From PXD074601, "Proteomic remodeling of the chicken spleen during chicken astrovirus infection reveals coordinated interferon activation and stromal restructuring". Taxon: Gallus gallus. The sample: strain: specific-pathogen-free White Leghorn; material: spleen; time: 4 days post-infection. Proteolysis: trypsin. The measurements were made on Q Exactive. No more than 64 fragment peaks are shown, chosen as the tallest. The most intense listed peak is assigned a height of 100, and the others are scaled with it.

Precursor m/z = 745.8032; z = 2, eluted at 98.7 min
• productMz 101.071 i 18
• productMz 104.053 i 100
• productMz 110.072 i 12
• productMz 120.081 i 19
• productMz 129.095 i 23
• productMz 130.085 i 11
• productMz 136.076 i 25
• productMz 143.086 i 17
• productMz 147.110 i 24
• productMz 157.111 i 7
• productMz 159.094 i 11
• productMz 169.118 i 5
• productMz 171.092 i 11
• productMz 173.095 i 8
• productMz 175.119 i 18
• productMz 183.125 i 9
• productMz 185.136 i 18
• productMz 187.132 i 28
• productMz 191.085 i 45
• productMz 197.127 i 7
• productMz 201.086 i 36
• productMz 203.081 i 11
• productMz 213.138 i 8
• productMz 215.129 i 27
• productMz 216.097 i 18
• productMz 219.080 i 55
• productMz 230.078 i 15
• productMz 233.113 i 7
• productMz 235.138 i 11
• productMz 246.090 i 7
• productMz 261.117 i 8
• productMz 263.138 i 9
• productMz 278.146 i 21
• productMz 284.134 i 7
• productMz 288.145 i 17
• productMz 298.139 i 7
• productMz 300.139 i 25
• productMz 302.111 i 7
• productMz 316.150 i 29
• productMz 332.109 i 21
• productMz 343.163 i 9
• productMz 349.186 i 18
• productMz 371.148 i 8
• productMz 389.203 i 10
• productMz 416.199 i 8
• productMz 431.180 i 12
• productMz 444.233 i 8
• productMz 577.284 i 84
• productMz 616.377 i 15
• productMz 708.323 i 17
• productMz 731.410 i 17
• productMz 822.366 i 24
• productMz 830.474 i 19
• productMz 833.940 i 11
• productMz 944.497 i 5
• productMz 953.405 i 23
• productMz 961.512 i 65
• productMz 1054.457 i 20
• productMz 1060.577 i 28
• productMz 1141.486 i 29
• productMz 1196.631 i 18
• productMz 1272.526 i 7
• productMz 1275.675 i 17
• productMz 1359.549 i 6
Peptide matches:
* MSMSTMNMPMAMK, very high, 99%
Mods: none | Formula: C58H103N15O18S6 | Error: -0.8 ppm | Order not shown by the fragments: P9-M10, A11-M12
Peak assignments:
147.110	y1
349.186	y3
577.284	y5
708.323	y6
822.366	y7
953.405	y8
1054.457	y9
1141.486	y10
1272.526	y11
1359.549	y12
219.080	b2
130.085	y1-NH3
332.109	b3-H2O
191.085	a2
300.139	int(PMA)
431.180	int(MPMA)
104.053	imm M